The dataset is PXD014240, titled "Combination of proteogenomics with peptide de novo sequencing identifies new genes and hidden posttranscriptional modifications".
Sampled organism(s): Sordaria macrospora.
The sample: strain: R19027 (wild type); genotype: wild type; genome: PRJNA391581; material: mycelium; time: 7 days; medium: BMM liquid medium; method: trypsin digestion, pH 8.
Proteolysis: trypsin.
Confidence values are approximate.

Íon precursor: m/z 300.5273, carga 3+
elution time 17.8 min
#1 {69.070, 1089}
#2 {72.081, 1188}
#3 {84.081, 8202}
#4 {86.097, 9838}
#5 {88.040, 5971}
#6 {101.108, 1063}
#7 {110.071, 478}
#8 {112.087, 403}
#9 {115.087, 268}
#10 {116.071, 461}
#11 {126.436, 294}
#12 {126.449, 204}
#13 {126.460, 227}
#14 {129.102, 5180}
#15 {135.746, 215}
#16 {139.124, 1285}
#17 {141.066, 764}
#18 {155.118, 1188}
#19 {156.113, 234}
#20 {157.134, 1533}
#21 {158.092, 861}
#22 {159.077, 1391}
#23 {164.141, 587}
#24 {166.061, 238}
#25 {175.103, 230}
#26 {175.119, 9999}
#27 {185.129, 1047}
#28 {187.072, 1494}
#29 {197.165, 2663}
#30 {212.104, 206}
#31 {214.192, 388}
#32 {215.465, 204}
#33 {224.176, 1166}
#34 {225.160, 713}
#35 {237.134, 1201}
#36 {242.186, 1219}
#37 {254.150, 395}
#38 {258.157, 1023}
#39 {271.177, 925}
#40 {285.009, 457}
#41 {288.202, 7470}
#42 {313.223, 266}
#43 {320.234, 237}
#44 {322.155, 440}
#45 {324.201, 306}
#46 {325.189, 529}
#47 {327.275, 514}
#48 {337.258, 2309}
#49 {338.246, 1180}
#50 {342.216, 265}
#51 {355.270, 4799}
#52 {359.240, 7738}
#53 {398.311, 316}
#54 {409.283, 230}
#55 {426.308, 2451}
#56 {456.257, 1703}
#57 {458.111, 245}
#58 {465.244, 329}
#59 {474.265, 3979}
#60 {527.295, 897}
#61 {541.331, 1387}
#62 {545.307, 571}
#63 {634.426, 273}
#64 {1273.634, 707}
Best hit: KLIADAIR
Certainty: very strong, 99%
Modifications: none | Chemical formula: C40H74N12O11 | Calculated monoisotopic mass: 898.5600 Da | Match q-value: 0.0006 | Protein: Uncharacterized protein (SMACR_00823, A0A8S9A2A6) | Protein's organism: Sordaria macrospora | Measured neutral mass: 898.560 Da | Specificity: one end was not made by the enzyme
Peaks accounted for: 175.12 = y1+ +R | 288.20 = y2+ +I | 359.24 = y3+ +A | 474.27 = y4+ +D | 545.31 = y5+ +A | 242.19 = b2+ +KL | 355.27 = b3+ +I | 426.31 = b4+ +A | 541.33 = b5+ +D | 158.09 = y1-NH3+ | 271.18 = y2-NH3+ | 342.22 = y3-NH3+ | 456.26 = y4-H2O+ | 527.30 = y5-H2O+ | 224.18 = b2-H2O+ | 225.16 = b2-NH3+ | 337.26 = b3-H2O+ | 338.25 = b3-NH3+ | 409.28 = b4-NH3+ | 101.11 = a1+ | 214.19 = a2+ | 327.28 = a3+ | 398.31 = a4+ | 157.13 = int IA-CO | 159.08 = int AD-CO | 185.13 = int IA | 187.07 = int AD | 84.08 = immonium K-NH3 | 86.10 = immonium L/I | 88.04 = immonium D | 112.09 = immonium R-NH3